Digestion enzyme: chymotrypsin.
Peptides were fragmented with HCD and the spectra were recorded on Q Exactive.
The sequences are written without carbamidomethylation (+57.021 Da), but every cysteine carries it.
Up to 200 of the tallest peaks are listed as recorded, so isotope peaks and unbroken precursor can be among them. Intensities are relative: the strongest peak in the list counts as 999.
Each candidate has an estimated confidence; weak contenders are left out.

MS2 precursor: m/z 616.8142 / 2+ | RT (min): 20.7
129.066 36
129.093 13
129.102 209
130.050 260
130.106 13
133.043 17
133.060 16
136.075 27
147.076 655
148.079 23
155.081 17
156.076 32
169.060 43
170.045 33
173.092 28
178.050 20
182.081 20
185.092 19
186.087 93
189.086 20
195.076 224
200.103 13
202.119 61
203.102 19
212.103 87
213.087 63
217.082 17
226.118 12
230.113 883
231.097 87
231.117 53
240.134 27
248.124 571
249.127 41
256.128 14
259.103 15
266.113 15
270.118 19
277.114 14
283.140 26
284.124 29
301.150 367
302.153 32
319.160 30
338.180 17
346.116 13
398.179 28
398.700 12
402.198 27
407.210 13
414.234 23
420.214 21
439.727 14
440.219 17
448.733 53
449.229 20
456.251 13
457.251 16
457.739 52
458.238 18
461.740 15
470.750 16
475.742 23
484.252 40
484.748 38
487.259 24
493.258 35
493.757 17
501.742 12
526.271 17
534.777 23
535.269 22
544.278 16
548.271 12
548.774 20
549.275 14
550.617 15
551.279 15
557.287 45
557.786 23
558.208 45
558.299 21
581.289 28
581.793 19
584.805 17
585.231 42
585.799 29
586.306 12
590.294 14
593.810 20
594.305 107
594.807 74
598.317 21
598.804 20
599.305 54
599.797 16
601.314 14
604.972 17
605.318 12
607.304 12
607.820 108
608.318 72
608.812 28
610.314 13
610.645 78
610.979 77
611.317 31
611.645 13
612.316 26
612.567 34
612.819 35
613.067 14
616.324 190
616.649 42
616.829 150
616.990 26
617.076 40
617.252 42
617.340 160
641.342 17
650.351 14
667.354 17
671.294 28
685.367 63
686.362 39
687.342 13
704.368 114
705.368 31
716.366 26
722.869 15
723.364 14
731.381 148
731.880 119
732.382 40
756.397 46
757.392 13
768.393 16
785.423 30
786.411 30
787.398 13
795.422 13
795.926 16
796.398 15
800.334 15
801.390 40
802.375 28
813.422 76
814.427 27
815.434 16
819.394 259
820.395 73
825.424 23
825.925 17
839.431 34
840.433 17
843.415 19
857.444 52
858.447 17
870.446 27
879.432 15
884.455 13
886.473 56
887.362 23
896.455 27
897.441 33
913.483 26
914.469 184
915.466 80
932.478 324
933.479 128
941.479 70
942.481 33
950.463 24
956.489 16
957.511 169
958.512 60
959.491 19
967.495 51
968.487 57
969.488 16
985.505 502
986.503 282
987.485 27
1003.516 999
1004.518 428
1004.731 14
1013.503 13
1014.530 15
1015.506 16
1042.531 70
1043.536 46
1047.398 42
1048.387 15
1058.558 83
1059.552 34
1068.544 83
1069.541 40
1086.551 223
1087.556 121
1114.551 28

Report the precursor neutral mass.
Taking the proton mass 1.00728 off the m/z and then multiplying by 2 gives 1231.614 Da.

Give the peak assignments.
mz,ion
129.066,y1-18
130.050,y1-17
147.076,y1
148.079,y1 isotope
155.081,internal-TA-18
173.092,internal-TA
200.103,internal-QA
202.119,a2
212.103,b2-18
213.087,b2-17
230.113,b2
231.097,y2-17
231.117,b2 isotope
248.124,y2
249.127,y2 isotope
283.140,b3-18
284.124,b3-17
301.150,b3
302.153,b3 isotope
319.160,y3
398.700,b7-17(2+)
402.198,y4-18
407.210,b7(2+)
414.234,b4
448.733,b8-18(2+)
457.251,internal-RQTA
457.739,b8(2+)
458.238,b8(2+) isotope
484.252,b9-18(2+)
493.258,b9(2+)
493.757,b9(2+) isotope
534.777,b10-18(2+)
535.269,b10-17(2+)
548.271,y5
557.287,y10-18(2+)
557.786,y10-18(2+) isotope
667.354,b6-18
685.367,b6
686.362,y6-18
687.342,y6-17
704.368,y6
705.368,y6 isotope
785.423,a7
796.398,b7-17
801.390,y7-18
802.375,y7-17
813.422,b7
814.427,b7 isotope
815.434,b7 2nd isotope
819.394,y7
820.395,y7 isotope
886.473,a8
896.455,b8-18
897.441,b8-17
914.469,b8
915.466,b8 isotope
932.478,y8
933.479,y8 isotope
957.511,a9
958.512,a9 isotope
967.495,b9-18
968.487,b9-17
969.488,b9-17 isotope
985.505,b9
986.503,b9 isotope
1003.516,y9
1004.518,y9 isotope
1058.558,a10
1068.544,b10-18
1069.541,b10-18 isotope
1086.551,b10
1087.556,b10 isotope
1114.551,y10-17

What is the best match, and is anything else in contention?
TQALDRQTATQ [high]

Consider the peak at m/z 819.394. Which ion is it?
m/z 819.394 is due to y7, that is, the last 7 residues (DRQTATQ), charge 1+.

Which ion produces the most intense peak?
The ion observed at m/z 1003.516 is y9. It represents the last 9 residues (ALDRQTATQ), charge 1+.

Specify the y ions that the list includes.
y1, y2, y3, y5, y6, y7, y8 and y9.

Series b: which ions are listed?
b2, b3, b4, b6, b7, b8, b9 and b10.